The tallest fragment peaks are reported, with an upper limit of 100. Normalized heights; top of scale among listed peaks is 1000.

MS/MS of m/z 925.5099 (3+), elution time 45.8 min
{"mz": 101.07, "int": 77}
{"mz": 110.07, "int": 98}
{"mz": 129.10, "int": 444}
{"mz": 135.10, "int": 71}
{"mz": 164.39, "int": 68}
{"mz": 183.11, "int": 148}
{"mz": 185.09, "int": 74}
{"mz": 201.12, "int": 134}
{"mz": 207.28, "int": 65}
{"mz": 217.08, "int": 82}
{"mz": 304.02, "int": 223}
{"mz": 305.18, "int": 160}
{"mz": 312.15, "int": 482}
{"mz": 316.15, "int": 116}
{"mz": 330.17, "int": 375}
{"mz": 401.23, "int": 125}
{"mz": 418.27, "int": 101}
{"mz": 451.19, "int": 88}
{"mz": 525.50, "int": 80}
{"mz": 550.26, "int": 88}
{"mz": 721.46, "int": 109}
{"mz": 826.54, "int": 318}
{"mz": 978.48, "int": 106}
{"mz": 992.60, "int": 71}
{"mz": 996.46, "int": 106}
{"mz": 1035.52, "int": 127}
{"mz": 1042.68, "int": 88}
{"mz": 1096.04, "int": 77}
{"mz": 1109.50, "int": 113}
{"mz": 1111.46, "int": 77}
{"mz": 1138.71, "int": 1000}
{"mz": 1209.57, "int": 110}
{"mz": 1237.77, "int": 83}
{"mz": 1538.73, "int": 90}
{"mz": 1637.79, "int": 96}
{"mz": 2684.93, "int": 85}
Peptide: ISQ(+0.98)VPTHDVGPYQNVPSKPVVILSAK
Match confidence: 0.90
Formula: C126H204N32O38
Monoisotopic mass: 2773.5014 Da
Mass error: +2.3 ppm
Bonds covered: 9 of 25
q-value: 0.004
Source protein: Peptidyl-prolyl cis-trans isomerase A (ppiA, P0AFL5)
Order taken from the database: I1-S2, V4-V9, P11-N14, P16-K18, P19-I22, S24-K26
Labelled peaks: 305.18 -> y3; 418.27 -> y4; 826.54 -> y8; 1138.71 -> y11; 1237.77 -> y12; 201.12 -> b2; 330.17 -> b3; 978.48 -> b9; 1035.52 -> b10; 129.10 -> y1-H2O; 401.23 -> y4-NH3; 183.11 -> b2-H2O; 312.15 -> b3-H2O; 185.09 -> int(PS); 217.08 -> int(SQ(+0.98)); 316.15 -> int(SQ(+0.98)V); 451.19 -> int(PTHD); 550.26 -> int(PTHDV); 101.07 -> immonium Q; 110.07 -> immonium H

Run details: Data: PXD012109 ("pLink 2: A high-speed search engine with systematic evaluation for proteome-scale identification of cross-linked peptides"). This sample is of Escherichia coli origin. The sample: material: periplasmic proteins; medium: M9 medium; mixed: unlabeled and 15N-labeled cells; fraction: 7. enzyme=trypsin. The fragmentation method was HCD, and the measurements were made on Q Exactive.